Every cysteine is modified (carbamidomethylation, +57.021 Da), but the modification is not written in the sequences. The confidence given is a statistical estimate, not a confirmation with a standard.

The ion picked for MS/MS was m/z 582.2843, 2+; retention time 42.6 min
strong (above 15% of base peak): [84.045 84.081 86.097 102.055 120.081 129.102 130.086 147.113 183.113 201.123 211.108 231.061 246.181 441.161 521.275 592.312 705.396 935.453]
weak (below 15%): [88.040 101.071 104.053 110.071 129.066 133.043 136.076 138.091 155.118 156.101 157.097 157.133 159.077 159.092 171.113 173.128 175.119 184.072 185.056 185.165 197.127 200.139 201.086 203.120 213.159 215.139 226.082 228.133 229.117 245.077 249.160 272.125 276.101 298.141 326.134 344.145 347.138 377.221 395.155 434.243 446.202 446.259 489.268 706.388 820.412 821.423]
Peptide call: EVDDLASGMVK (0.99)
Modifications: none
Mass error: +0.0 ppm
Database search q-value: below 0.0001
Protein match: AMP-dependent synthetase/ligase domain-containing protein (PANT1444_LOCUS4087, A0A7S0E8W3)
Position in protein: 101-111
Protein's organism: Phaeocystis antarctica
Peak assignments:
mz,ion
147.113,y1
246.181,y2
377.221,y3
434.243,y4
521.275,y5
592.312,y6
705.396,y7
935.453,y9
229.117,b2
344.145,b3
129.102,y1-H2O
130.086,y1-NH3
211.108,b2-H2O
326.134,b3-H2O
441.161,b4-H2O
102.055,a1
201.123,a2
159.077,AS internal
231.061,DD internal
276.101,SGM internal
347.138,ASGM internal
84.045,Imm-E-H2O
84.081,Imm-K-NH3
86.097,Imm-L/I
88.040,Imm-D
104.053,Imm-M

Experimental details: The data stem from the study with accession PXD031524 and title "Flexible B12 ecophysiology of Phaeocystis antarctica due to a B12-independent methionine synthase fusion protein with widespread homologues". Species sampled: Phaeocystis antarctica. Enzymatic digestion was performed using trypsin. For these measurements the instrument was Q Exactive.